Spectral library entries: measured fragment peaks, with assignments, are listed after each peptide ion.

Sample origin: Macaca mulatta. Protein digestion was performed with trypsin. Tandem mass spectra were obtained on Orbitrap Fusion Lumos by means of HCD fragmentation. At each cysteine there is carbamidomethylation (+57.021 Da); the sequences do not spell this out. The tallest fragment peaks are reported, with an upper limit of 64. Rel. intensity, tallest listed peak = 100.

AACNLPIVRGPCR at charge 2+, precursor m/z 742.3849
129.065 16
129.102 25
130.065 18
133.043 16 (imm(C(cam)))
136.075 11
143.082 9 (b2)
159.077 9
159.091 19
175.119 29 (y1)
178.207 65
178.226 14
187.087 10
201.085 7
217.054 8
259.342 9
260.139 43
267.696 8
288.134 26
303.112 12 (b3)
326.146 10
417.156 10 (b4)
477.771 21 (y8++)
489.225 25 (y4)
502.240 12 (a5)
530.240 33 (b5)
628.298 12 (y5-NH3)
671.340 13 (y11++)
696.883 16
727.366 12 (y6-NH3)
733.875 22 (prec-NH3++)
797.337 12
840.465 11
855.326 11
937.504 100 (y8-NH3)
954.525 12 (y8)
995.534 15 (b9)
1051.604 12
ID confidence: confident

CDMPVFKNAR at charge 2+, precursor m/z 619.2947
112.087 8 (imm(R-NH3))
120.081 11 (imm(F))
128.070 7
129.102 33
130.065 16
132.712 7
133.043 8 (a1)
135.779 6
136.076 12
143.118 19
163.608 7
175.119 26 (y1)
178.215 62
185.501 9
189.088 9
190.960 8
201.101 8
210.829 7
230.060 8
272.172 8
276.066 79 (b2)
318.792 14
325.877 8
386.780 10
407.105 16 (b3)
416.243 17 (y7++)
428.734 21
431.796 33
446.738 18
448.733 38
471.967 11
481.768 22 (y8++)
497.397 9
507.774 36
525.784 91
542.666 26
543.793 21
544.621 11
635.359 21 (y5)
734.437 12 (y6)
804.887 10
825.700 15
831.484 100 (y7)
843.841 13
962.526 14 (y8)
ID confidence: confident

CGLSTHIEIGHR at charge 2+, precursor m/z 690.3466
127.050 7
129.102 11
138.056 7
175.119 24 (y1)
178.201 33
178.221 57
203.122 10
213.160 6
218.059 26 (b2)
230.151 9
231.116 31
240.098 9
248.161 38
303.149 9 (a3)
331.144 26 (b3)
344.201 100
347.229 31
368.155 7
369.200 23 (y3)
415.274 17
427.239 7
431.237 16 (y7++)
437.181 9
443.269 29
445.248 10
460.314 30
482.284 19 (y4)
489.241 14
525.279 15 (y9++)
526.305 6
537.250 6
544.316 15
552.258 8
581.827 9 (y10++)
610.332 10 (y11++)
611.327 31 (y5)
620.283 17
626.262 6
628.283 7
656.289 16 (b6)
672.330 7
672.835 11
681.340 21 (prec-H2O++)
681.839 39 (prec-NH3++)
686.360 10
687.577 7
724.412 34 (y6)
733.369 18
734.367 18
741.366 8
766.881 8
769.361 17 (b7)
832.435 7
854.332 9
861.472 40 (y7)
898.415 13 (b8)
918.455 7
962.516 30 (y8)
993.477 17 (b9-H2O)
994.467 11
1049.547 46 (y9)
1103.500 7
1121.530 8
1360.268 6
ID confidence: confident

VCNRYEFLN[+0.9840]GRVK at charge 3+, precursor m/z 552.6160
136.076 6 (imm(Y))
147.113 11 (y1)
173.194 4
175.119 6
178.209 30
230.155 7 (y4++)
254.150 19
272.160 6
287.670 8 (y5++)
333.160 7
371.230 6
397.683 9
411.678 9 (b6++)
446.235 9
459.305 29 (y4)
471.220 12
496.716 20
556.324 11
574.332 100 (y5)
602.291 16
687.416 32 (y6)
688.306 12
698.873 28 (y11++)
715.365 6
716.378 9
766.330 6
770.364 10 (y12-NH3++)
778.884 50 (y12++)
822.358 46 (b6)
834.478 10 (y7)
870.356 9
969.424 38 (b7)
1314.835 6
1624.262 7
ID confidence: confident